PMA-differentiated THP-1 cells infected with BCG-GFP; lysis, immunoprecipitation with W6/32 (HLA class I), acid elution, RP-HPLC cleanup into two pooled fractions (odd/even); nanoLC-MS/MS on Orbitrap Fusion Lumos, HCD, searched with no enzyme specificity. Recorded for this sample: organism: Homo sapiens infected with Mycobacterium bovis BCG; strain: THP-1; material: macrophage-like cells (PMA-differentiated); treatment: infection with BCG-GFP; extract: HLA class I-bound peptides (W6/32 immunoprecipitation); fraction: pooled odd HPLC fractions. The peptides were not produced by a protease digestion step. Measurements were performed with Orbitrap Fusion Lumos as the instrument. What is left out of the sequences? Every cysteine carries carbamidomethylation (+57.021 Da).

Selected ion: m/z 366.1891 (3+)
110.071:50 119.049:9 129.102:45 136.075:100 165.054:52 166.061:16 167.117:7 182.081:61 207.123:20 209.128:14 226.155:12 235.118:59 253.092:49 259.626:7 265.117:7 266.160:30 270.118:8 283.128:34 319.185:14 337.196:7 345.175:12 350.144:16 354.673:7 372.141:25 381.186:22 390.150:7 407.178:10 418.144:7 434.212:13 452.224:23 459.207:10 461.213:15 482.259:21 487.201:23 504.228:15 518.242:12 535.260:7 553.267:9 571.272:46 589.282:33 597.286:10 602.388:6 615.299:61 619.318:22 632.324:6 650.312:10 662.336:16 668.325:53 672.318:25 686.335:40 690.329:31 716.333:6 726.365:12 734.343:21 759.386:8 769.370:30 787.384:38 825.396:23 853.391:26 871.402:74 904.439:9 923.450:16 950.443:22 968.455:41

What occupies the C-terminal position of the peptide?
It is tyrosine (Y).

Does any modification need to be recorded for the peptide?
No reportable modification.

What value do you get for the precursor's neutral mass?
1095.545 Da = 3 × (m/z − 1.00728).

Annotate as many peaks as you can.
182.08 y1, 283.13 y2, 482.26 y4, 619.32 y5, 734.34 y6, 871.40 y7, 968.46 y8, 226.16 b2, 615.30 b5, 265.12 y2-H2O, 716.33 y6-H2O, 853.39 y7-H2O, 950.44 y8-H2O, 209.13 b2-NH3, 461.21 b4-NH3, 597.29 b5-H2O, 726.37 b6-NH3, 337.20 internal HKA, 350.14 internal PHD, 381.19 internal DHK, 390.15 internal HDH, 452.22 internal DHKA, 487.20 internal PHDH, 518.24 internal HDHK, 686.34 internal PHDHKA, 110.07 imm H, 136.08 imm Y

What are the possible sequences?
#1 KPHDHKATY [very high]

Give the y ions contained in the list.
y1, y2, y4, y5, y6, y7 and y8.

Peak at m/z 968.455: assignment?
It is y8 at m/z 968.455: the last 8 residues (PHDHKATY), charge 1+.

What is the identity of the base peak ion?
For m/z 136.075, the assignment is imm Y: the immonium ion of tyrosine.